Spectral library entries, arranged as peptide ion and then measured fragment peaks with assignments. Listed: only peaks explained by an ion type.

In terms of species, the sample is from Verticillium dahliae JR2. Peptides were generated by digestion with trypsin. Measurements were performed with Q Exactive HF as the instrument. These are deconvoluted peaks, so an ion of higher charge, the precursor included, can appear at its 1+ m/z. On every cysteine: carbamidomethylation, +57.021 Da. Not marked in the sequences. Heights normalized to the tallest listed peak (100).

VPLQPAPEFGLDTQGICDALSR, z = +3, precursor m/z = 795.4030
<peaks>
	171.113:4% <int GL>
	175.119:8% <y1>
	189.087:3% <int DT-CO>
	197.128:5% <b2>
	199.071:4% <int DT-H2O>
	205.097:3% <int FG>
	211.144:3% <int PL>
	217.082:8% <int DT>
	227.102:6% <int PE>
	229.118:3% <int LD>
	230.114:7% <int TQ>
	262.151:20% <y2>
	286.137:10% <int GLD>
	292.202:3% <b3-H2O>
	310.212:4% <b3>
	339.203:22% <int PLQ>
	347.102:5% <int CDA>
	374.172:5% <int PEF>
	375.234:9% <y3>
	395.192:4% <int PAPE>
	433.207:9% <int FGLD>
	438.271:22% <b4>
	446.272:29% <y4>
	507.294:7% <int PLQPA>
	544.278:4% <y5-NH3>
	561.300:14% <y5>
	599.280:3% <int PAPEFG>
	606.362:25% <b6>
	659.306:8% <int PEFGLD>
	721.329:59% <y6>
	832.457:31% <b8>
	834.414:19% <y7>
	873.418:4% <y8-H2O>
	891.435:100% <y8>
	979.523:9% <b9>
	1001.487:7% <y9-H2O>
	1002.467:13% <y9-NH3>
	1019.498:22% <y9>
	1036.545:39% <b10>
	1120.539:16% <y10>
	1149.631:10% <b11>
	1217.567:4% <y11-H2O>
	1235.568:14% <y11>
	1264.659:7% <b12>
	1365.715:7% <b13>
	1550.785:7% <b15>
</peaks>
How sure: 99%

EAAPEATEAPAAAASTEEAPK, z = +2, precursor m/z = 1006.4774
<peaks>
	169.097:3% <int AP>
	173.092:3% <a2>
	183.076:3% <b2-H2O>
	199.108:8% <int PE-CO>
	201.087:8% <b2>
	226.156:2% <y2-H2O>
	227.102:29% <int PE>
	244.130:4% <a3>
	244.166:13% <y2>
	272.125:4% <b3>
	284.124:3% <int EAT-H2O>
	298.140:43% <int APE>
	302.134:4% <int EAT>
	311.171:3% <int APAA>
	315.204:5% <y3>
	369.177:4% <b4>
	373.173:4% <int ATEA>
	399.187:12% <int PEAT>
	427.183:4% <int EEAP>
	444.248:3% <y4>
	470.224:3% <a5>
	480.209:7% <b5-H2O>
	498.221:5% <b5>
	528.230:12% <int PEATE>
	541.264:4% <a6>
	551.244:3% <b6-H2O>
	569.258:5% <b6>
	573.286:3% <y5>
	599.267:21% <int PEATEA>
	652.294:6% <b7-H2O>
	670.302:6% <b7>
	674.333:4% <y6>
	761.365:9% <y7>
	781.338:4% <b8-H2O>
	799.343:4% <b8>
	832.399:9% <y8>
	852.375:4% <b9-H2O>
	870.381:4% <b9>
	903.441:10% <y9>
	974.479:8% <y10>
	1045.513:4% <y11>
	1142.568:100% <y12>
	1213.605:31% <y13>
	1342.647:14% <y14>
	1443.696:19% <y15>
	1514.729:11% <y16>
	1643.756:2% <y17>
	1740.829:4% <y18>
</peaks>
How sure: 99%

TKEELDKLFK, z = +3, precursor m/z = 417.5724
<peaks>
	102.056:5% <E immonium>
	120.081:13% <F immonium>
	129.102:100% <y1-H2O>
	130.087:17% <y1-NH3>
	147.113:25% <y1>
	212.140:2% <b2-H2O>
	230.150:5% <b2>
	276.170:2% <y2-H2O>
	294.181:13% <y2>
	341.182:1% <b3-H2O>
	359.192:1% <b3>
	407.266:7% <y3>
	470.230:1% <b4-H2O>
	470.302:1% <int LDKL>
	488.237:2% <b4>
	502.277:2% <y8-H2O++>
	535.360:6% <y4>
	575.332:2% <y9++>
	650.386:5% <y5>
	763.476:2% <y6>
</peaks>
How sure: 99%

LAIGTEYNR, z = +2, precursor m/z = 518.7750
<peaks>
	84.045:2% <E-H2O immonium>
	86.097:100% <L/I immonium>
	102.056:1% <E immonium>
	136.076:8% <Y immonium>
	157.134:40% <a2>
	171.112:6% <int IG>
	175.119:10% <y1>
	185.129:37% <b2>
	242.149:1% <int AIG>
	361.165:1% <y6-H2O++>
	435.199:2% <y3-NH3>
	452.228:9% <y3>
	581.263:5% <y4>
	682.316:8% <y5>
	721.320:10% <y6-H2O>
	739.341:46% <y6>
	852.420:20% <y7>
	923.451:2% <y8>
</peaks>
How sure: 99%